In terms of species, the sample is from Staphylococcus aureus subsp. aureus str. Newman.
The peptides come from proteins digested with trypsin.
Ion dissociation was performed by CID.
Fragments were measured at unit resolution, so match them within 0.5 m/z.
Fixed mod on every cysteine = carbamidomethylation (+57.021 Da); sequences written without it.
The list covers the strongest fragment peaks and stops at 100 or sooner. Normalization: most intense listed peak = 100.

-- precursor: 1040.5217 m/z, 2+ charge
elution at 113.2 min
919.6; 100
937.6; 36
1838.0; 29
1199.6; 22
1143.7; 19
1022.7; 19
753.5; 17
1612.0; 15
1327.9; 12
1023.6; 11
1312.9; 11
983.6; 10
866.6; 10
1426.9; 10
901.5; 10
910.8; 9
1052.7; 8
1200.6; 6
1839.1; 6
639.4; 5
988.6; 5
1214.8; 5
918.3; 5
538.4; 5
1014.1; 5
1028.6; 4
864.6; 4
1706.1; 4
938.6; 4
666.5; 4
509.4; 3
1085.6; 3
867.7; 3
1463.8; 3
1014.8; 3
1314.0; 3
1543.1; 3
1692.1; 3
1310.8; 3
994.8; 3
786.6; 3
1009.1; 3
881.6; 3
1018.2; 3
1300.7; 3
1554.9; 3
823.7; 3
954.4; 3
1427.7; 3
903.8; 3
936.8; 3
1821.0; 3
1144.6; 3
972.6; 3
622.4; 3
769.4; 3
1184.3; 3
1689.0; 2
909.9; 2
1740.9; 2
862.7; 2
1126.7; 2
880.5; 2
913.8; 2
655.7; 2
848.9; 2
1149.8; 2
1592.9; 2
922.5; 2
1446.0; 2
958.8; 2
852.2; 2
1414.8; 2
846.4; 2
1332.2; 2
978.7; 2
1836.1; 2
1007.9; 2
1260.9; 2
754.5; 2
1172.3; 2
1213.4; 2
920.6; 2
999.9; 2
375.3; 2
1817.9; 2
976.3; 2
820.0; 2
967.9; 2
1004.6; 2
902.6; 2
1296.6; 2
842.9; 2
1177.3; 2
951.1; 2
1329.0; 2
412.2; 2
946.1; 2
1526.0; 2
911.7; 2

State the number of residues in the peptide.
It contains 18 residues.

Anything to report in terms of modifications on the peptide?
No.

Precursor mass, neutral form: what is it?
M = (m/z − 1.00728) × 2 = 2079.029 Da.

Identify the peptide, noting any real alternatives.
NKPEGQNIFDALSQYEVK - 99%

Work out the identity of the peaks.
y3: 375.3
b5-NH3: 509.4
y4: 538.4
y5: 666.5
y6: 753.5
y6 isotope: 754.5
b8-NH3: 864.6
y7: 866.6
y7 isotope: 867.7
b8: 881.6
y16-H2O++: 910.8
y16++: 919.6
y8: 937.6
y8 isotope: 938.6
y17++: 983.6
b9: 1028.6
y9: 1052.7
b10-NH3: 1126.7
b10: 1143.7
b10 isotope: 1144.6
y10: 1199.6
y10 isotope: 1200.6
b11: 1214.8
b12-NH3: 1310.8
y11: 1312.9
y11 isotope: 1314.0
b12: 1327.9
b12 isotope: 1329.0
b13: 1414.8
y12: 1426.9
y13: 1554.9
y14: 1612.0
b15-NH3: 1689.0
b15: 1706.1
y15: 1740.9
b16-NH3: 1817.9
y16-NH3: 1821.0
y16: 1838.0
y16 isotope: 1839.1